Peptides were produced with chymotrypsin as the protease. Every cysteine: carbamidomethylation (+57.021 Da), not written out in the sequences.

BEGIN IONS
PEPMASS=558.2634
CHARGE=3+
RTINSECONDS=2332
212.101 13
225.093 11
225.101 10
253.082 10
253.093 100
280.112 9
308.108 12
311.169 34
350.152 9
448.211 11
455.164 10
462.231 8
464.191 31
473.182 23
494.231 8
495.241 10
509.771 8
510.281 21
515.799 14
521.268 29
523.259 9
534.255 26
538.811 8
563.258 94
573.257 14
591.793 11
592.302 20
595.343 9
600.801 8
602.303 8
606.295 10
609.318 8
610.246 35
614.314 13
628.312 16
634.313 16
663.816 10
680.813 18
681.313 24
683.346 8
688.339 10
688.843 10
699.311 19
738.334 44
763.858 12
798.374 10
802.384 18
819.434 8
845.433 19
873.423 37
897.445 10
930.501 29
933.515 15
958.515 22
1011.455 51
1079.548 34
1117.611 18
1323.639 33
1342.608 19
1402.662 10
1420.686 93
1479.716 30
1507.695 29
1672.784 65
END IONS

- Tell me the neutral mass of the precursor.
  1671.768 Da, which is the difference m/z − 1.00728 multiplied by 3.

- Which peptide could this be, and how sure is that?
  1. DHPNVVCLKHCFF (firm, 99%)

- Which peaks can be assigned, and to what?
  212.10 (int(PN)), 225.10 (a2), 253.09 (b2), 280.11 (int(CF-CO)), 308.11 (int(CF)), 464.19 (b4), 473.18 (y3), 563.26 (b5), 573.26 (int(KHCF)), 591.79 (b10-H2O++), 600.80 (b10++), 610.25 (y4), 680.81 (b11++), 681.31 (b11++ isotope), 738.33 (y5), 1011.46 (y7), 1323.64 (y10), 1342.61 (b11-H2O), 1420.69 (y11), 1507.70 (b12), 1672.78 (precursor)

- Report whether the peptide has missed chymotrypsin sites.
  Cleavage was missed after L8 and F12, for a total of 2.